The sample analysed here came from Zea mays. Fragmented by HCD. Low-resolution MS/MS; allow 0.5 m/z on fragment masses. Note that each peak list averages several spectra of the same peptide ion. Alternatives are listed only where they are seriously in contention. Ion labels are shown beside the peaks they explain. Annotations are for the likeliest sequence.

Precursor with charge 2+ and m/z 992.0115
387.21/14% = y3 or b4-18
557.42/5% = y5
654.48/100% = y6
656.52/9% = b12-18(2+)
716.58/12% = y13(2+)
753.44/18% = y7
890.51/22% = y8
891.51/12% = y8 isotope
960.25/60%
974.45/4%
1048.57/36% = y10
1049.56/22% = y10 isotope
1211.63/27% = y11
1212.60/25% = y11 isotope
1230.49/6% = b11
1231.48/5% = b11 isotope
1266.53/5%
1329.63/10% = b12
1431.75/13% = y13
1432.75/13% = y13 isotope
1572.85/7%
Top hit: SFIGM[Oxidation]GYYGTHVPAVVLR, 90%
Modified residues: oxidation on M5 | Theoretical neutral mass: 1982.0084 Da | Explained intensity: 82% | Bonds covered: 7 of 17